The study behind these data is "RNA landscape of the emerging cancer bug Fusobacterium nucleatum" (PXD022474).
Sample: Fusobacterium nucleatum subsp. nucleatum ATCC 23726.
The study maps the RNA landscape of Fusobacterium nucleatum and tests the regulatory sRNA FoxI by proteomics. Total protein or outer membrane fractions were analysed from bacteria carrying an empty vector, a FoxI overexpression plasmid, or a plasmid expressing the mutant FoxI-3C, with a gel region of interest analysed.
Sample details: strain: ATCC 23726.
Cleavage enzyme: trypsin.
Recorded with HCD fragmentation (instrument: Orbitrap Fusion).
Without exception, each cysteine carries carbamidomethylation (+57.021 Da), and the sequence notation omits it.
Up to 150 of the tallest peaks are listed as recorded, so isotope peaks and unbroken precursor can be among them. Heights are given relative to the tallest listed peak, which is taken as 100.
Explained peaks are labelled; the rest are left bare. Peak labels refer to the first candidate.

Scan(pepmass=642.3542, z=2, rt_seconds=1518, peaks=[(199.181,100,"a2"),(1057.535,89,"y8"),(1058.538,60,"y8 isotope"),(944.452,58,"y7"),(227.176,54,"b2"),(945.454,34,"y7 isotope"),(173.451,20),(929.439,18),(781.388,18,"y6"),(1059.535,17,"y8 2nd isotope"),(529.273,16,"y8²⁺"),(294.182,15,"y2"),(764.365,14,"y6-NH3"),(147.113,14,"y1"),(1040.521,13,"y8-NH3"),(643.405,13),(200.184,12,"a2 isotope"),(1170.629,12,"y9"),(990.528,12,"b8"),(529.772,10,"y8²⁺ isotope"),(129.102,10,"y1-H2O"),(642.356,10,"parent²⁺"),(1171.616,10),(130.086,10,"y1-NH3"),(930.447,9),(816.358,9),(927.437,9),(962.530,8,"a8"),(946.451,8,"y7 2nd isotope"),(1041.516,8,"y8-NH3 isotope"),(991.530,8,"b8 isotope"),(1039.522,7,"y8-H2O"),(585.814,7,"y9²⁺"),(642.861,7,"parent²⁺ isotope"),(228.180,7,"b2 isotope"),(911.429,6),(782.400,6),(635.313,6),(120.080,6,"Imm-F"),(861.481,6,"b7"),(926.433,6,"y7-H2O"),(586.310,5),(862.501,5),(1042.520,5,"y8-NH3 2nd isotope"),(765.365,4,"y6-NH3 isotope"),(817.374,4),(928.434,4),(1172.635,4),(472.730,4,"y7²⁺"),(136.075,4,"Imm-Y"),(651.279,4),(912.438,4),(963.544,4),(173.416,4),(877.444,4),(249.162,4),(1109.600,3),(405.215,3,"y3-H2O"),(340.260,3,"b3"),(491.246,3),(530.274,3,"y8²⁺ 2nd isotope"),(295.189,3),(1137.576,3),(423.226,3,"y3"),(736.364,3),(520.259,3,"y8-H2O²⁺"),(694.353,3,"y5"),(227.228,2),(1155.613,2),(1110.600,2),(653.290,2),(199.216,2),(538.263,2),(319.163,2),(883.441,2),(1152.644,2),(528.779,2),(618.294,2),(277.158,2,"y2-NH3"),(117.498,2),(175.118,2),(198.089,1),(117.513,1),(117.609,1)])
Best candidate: IIIYSRDEFK
Match confidence: 99%
Mods: none
Calculated monoisotopic mass: 1282.6921 Da
Share of listed intensity explained: 77%
Backbone bonds with an ion: 8 of 9
Species: Fusobacterium nucleatum
Precursor neutral mass: 1282.694 Da
Order not fixed by the main ion series: R6-D7